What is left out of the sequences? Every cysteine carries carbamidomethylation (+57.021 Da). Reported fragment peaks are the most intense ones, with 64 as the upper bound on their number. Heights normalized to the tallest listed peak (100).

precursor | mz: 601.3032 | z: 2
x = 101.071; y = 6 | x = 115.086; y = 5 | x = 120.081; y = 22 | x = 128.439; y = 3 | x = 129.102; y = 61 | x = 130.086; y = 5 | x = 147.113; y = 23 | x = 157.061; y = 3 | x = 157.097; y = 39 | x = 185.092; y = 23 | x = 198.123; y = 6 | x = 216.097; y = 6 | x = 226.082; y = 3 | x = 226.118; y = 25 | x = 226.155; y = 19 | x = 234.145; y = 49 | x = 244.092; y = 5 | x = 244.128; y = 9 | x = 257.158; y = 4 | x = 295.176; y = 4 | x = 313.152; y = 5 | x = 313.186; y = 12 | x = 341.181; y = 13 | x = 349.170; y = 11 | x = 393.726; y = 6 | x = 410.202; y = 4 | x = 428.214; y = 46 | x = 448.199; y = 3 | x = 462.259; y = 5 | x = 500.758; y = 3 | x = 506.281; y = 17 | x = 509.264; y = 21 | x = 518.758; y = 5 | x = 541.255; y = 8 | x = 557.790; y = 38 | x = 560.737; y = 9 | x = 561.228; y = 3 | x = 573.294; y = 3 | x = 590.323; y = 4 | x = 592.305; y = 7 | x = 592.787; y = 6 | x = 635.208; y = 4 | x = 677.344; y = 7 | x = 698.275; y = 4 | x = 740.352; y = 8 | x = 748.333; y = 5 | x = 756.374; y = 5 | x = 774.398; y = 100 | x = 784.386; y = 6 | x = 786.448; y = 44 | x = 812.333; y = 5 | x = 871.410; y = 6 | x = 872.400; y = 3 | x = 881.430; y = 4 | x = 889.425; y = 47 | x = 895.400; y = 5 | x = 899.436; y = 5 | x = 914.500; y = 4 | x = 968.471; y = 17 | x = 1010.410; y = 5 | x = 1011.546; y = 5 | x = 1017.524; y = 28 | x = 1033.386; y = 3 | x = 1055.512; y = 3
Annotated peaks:
147.113 → y1
234.145 → y2
349.170 → y3
462.259 → y4
677.344 → y6
774.398 → y7
889.425 → y8
1017.524 → y9
509.264 → y9(2+)
557.790 → y10(2+)
185.092 → b2
313.186 → b3
428.214 → b4
740.352 → b7
968.471 → b9
1055.512 → b10
129.102 → y1-H2O
130.086 → y1-NH3
573.294 → y5-NH3
871.410 → y8-H2O
872.400 → y8-NH3
295.176 → b3-H2O
410.202 → b4-H2O
157.097 → a2
592.305 → prec-H2O(2+)
592.787 → prec-NH3(2+)
216.097 → internal SQ
226.155 → internal PK
244.128 → internal KD
313.152 → internal PSQ
341.181 → internal PKD
101.071 → immonium Q
First choice: SPKDPSQLN(+0.98)SK - very high, 99%
Modified residues: deamidation on N9 | Calculated mass: 1200.5986 Da | Explained intensity: 72% | Backbone bonds with an ion: 9 of 10 | Source protein: THUMP domain-containing protein 1 (THUMPD1, Q9NXG2) | Protein positions: 270-280 | Protein's organism: Homo sapiens | Stretches of unproven order: S6-Q7

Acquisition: The material is from Homo sapiens. Protease: trypsin. For these spectra the fragmentation method was HCD.